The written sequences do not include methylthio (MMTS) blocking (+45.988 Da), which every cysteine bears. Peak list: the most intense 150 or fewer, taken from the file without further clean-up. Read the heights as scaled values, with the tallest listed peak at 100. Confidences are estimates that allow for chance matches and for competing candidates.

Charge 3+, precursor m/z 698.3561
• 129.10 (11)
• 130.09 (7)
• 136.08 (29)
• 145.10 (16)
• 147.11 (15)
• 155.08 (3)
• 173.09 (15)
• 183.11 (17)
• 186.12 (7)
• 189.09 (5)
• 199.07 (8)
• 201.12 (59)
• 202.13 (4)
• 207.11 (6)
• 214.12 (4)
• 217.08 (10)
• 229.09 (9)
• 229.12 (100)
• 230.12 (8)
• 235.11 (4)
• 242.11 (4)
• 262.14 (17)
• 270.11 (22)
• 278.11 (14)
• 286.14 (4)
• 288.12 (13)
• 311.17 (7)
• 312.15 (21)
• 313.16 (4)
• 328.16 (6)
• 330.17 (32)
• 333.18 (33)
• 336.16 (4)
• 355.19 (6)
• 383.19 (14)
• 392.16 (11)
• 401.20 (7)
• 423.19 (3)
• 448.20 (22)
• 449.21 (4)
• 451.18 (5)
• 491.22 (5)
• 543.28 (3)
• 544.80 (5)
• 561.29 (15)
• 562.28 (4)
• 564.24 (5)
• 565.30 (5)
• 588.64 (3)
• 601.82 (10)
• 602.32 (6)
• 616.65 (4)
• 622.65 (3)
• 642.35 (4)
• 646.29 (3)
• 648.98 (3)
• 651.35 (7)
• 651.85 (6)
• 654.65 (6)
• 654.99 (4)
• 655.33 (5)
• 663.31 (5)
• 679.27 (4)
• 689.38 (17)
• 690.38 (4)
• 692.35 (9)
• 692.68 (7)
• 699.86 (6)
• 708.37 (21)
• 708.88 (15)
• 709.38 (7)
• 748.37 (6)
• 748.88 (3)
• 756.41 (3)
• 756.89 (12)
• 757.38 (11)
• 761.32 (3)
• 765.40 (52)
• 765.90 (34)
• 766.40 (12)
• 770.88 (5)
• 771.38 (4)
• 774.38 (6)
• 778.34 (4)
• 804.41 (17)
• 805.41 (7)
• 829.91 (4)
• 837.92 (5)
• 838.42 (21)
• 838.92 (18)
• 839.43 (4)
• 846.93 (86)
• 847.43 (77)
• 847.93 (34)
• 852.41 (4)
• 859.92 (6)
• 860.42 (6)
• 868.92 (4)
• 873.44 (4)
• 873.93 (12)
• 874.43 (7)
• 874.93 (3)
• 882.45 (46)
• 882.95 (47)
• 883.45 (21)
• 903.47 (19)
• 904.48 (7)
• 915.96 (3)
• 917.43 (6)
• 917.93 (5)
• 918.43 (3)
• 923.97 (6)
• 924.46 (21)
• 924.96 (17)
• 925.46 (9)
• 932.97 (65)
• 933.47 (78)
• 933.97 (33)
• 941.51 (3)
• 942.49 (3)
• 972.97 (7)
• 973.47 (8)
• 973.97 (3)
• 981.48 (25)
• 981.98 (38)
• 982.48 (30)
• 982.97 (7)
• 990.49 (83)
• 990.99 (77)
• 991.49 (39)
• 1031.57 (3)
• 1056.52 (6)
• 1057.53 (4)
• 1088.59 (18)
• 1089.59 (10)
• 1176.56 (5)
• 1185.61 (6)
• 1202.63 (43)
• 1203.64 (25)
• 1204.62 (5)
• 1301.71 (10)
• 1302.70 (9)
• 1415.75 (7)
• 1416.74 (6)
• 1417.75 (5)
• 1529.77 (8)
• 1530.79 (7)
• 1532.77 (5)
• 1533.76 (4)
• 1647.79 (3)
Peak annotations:
m/z 147.11: y1
m/z 262.14: y2
m/z 333.18: y3
m/z 448.20: y4
m/z 561.29: y5
m/z 689.38: y6
m/z 804.41: y7
m/z 903.47: y8
m/z 1031.57: y9
m/z 1088.59: y10
m/z 544.80: y10^2
m/z 1202.63: y11
m/z 601.82: y11^2
m/z 1301.71: y12
m/z 651.35: y12^2
m/z 1415.75: y13
m/z 708.37: y13^2
m/z 765.40: y14^2
m/z 846.93: y15^2
m/z 882.45: y16^2
m/z 588.64: y16^3
m/z 932.97: y17^2
m/z 990.49: y18^2
m/z 229.12: b2
m/z 330.17: b3
m/z 401.20: b4
m/z 1532.77: b14
m/z 129.10: y1-H2O
m/z 130.09: y1-NH3
m/z 543.28: y5-H2O
m/z 1185.61: y11-NH3
m/z 642.35: y12-H2O^2
m/z 756.89: y14-NH3^2
m/z 837.92: y15-H2O^2
m/z 838.42: y15-NH3^2
m/z 873.44: y16-H2O^2
m/z 873.93: y16-NH3^2
m/z 923.97: y17-H2O^2
m/z 924.46: y17-NH3^2
m/z 981.48: y18-H2O^2
m/z 981.98: y18-NH3^2
m/z 312.15: b3-H2O
m/z 383.19: b4-H2O
m/z 201.12: a2
m/z 692.35: prec-H2O^3
m/z 145.10: internal-TA-CO
m/z 155.08: internal-TA-H2O
m/z 173.09: internal-TA
m/z 186.12: internal-GK
m/z 189.09: internal-DT-CO
m/z 199.07: internal-DT-H2O
m/z 207.11: internal-AY-CO
m/z 214.12: internal-NV
m/z 217.08: internal-DT
m/z 229.09: internal-NN
m/z 235.11: internal-AY
m/z 270.11: internal-DTA-H2O
m/z 278.11: internal-YN
m/z 288.12: internal-DTA
m/z 328.16: internal-NNV
m/z 336.16: internal-TAY
m/z 392.16: internal-YNN
m/z 451.18: internal-DTAY
m/z 491.22: internal-YNNV
m/z 136.08: imm Y
m/z 202.13: a2 M+1
m/z 230.12: b2 M+1
m/z 313.16: b3-H2O M+1
m/z 449.21: y4 M+1
m/z 602.32: y11^2 M+1
m/z 651.85: y12^2 M+1
m/z 690.38: y6 M+1
m/z 692.68: prec-H2O^3 M+1
m/z 708.88: y13^2 M+1
m/z 709.38: y13^2 M+2
m/z 757.38: y14-NH3^2 M+1
m/z 765.90: y14^2 M+1
m/z 766.40: y14^2 M+2
m/z 805.41: y7 M+1
m/z 838.92: y15-NH3^2 M+1
m/z 839.43: y15-NH3^2 M+2
m/z 847.43: y15^2 M+1
m/z 847.93: y15^2 M+2
m/z 874.43: y16-NH3^2 M+1
m/z 874.93: y16-NH3^2 M+2
m/z 882.95: y16^2 M+1
m/z 883.45: y16^2 M+2
m/z 904.48: y8 M+1
m/z 924.96: y17-NH3^2 M+1
m/z 925.46: y17-NH3^2 M+2
m/z 933.47: y17^2 M+1
m/z 933.97: y17^2 M+2
m/z 982.48: y18-NH3^2 M+1
m/z 990.99: y18^2 M+1
m/z 991.49: y18^2 M+2
m/z 1089.59: y10 M+1
m/z 1203.64: y11 M+1
m/z 1416.74: y13 M+1
m/z 1417.75: y13 M+2
Peptide: IDTAYNNVNGKVDKLDADK
Assignment confidence: very high, 99%
Other candidates: none close
Mods: none | Formula: C89H145N25O33 | Calculated mass: 2092.0437 Da | Mass error: +1.3 ppm | Bonds covered: 18 of 18 | Neutral mass: 2092.046 Da | Residues the ladder does not order: none

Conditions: Proteolysis was carried out with trypsin. The technique used to fragment the peptides was HCD.